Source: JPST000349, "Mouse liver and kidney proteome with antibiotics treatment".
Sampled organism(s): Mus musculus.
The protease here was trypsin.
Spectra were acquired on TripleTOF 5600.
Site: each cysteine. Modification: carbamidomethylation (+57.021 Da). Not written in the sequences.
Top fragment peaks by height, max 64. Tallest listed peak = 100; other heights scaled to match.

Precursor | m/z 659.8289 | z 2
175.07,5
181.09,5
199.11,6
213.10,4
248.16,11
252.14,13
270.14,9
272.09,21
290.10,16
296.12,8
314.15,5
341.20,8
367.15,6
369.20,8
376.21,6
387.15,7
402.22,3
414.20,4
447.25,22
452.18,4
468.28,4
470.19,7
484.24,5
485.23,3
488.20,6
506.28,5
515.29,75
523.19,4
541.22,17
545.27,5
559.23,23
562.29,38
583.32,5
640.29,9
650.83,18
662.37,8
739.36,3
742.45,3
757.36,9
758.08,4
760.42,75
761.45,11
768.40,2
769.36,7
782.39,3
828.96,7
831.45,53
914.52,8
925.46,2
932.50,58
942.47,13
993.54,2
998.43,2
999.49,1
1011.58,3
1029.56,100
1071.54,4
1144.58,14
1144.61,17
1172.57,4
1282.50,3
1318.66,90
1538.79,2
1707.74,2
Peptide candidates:
1) SSDPTAVVDAQTK	99%
PTMs: none | Calculated mass: 1317.6412 Da | Error: +1.5 ppm | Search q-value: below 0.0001 | Measured neutral mass: 1317.643 Da | Residues the ladder does not order: T12-K13
Peaks accounted for:
y2 248.16
y3 376.21
y4 447.25
y5 562.29
y7 760.42
y8 831.45
y9 932.50
y10 1029.56
y10(2+) 515.29
y11 1144.58
b2 175.07
b3 290.10
b4 387.15
b5 488.20
b6 559.23
b8 757.36
y5-NH3 545.27
y10-H2O(2+) 506.28
b3-H2O 272.09
b5-H2O 470.19
b6-H2O 541.22
b7-H2O 640.29
b8-H2O 739.36
precursor-H2O(2+) 650.83
int(PT) 199.11
int(PTAVV) 468.28